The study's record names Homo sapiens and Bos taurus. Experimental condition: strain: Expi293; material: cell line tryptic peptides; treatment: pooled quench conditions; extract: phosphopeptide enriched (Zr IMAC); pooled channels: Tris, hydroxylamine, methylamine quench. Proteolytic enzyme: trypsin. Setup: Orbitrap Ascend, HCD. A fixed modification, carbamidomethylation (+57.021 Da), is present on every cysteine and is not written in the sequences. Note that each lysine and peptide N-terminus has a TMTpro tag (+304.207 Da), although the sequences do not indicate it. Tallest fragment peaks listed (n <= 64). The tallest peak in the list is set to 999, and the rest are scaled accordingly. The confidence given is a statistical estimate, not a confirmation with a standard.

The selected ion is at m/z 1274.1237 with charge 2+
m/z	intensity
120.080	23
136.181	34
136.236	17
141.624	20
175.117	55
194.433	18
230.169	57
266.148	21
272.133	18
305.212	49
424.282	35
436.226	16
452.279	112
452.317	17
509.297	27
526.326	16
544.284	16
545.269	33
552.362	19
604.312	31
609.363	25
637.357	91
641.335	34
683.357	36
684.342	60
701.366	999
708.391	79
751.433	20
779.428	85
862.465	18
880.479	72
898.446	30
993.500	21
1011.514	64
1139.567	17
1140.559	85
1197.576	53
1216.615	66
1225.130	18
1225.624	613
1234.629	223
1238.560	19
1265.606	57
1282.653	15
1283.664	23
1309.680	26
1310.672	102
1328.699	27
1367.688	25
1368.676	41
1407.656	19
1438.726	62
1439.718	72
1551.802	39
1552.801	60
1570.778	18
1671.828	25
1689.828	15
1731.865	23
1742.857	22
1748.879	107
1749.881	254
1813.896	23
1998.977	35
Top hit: FGQAATMEGIGAIGGT[Phospho]PPAFNR
Estimated confidence: 99%
PTMs: phosphorylation on T16
Calculated monoisotopic mass: 2546.2313 Da
Bond coverage: 17 of 21
Precursor neutral mass: 2546.233 Da
Annotation:
y6 701.37
b1 452.28
b16-H3PO4 1748.88
b10 1310.67
b3 637.36
b8 1140.56
b5 779.43
b4 708.39
b12 iso1 1439.72
b6 880.48
b7 1011.51
b12 1438.73
b13 iso1 1552.80
y6-NH3 684.34
precursor-NH3^2 1265.61
y1 175.12
b9 1197.58
cleaved tag 305.21
b13 1551.80
a1 424.28
y5 604.31
y9-H3PO4 898.45
b2 509.30
y14-H3PO4 1309.68
a3 609.36
b11 1367.69
Imm-F 120.08
b7-H2O 993.50
internal PPA 266.15
a5 751.43
y14 1407.66
precursor-H3PO4^2 1225.13
y2-NH3 272.13
b6-H2O 862.47
y3 436.23